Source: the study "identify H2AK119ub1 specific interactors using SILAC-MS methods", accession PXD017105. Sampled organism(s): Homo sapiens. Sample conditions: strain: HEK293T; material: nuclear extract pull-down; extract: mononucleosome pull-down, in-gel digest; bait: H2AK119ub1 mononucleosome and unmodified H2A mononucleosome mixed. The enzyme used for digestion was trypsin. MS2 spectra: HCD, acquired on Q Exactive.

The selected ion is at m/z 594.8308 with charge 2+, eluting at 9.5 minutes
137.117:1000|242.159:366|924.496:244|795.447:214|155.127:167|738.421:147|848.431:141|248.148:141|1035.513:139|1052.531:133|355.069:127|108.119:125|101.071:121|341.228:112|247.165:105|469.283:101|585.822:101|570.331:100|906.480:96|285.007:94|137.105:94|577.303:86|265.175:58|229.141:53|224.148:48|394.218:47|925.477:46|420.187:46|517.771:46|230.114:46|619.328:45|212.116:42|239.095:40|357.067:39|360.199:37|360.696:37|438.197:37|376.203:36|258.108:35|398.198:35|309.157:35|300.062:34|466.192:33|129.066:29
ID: K[+8.0142]QEGPATQVSK[+8.0142]
Certainty: 0.99
Modified residues: a heavy SILAC label on K1 and a heavy SILAC label on K11
Chemical formula: C37[13C]12H85N11[15N]4O18
Monoisotopic mass: 1187.6481 Da
Matched intensity: 79%
Measured neutral mass: 1187.647 Da
Order not fixed by the main ion series: P5-A6
Marked peaks: {"137.12": "y1-H2O", "242.16": "y2", "924.50": "y9", "795.45": "y8", "155.13": "y1", "738.42": "y7", "848.43": "b8", "248.15": "b2-NH3", "1035.51": "y10-NH3", "1052.53": "y10", "101.07": "Imm-Q", "341.23": "y3", "247.17": "b2-H2O", "469.28": "y4", "585.82": "p-H2O++", "570.33": "y5", "906.48": "y9-H2O", "265.18": "b2", "224.15": "y2-H2O", "394.22": "b3", "517.77": "b10++", "230.11": "int TQ", "619.33": "b6", "360.70": "b7++", "376.20": "b3-H2O", "258.11": "int QE"}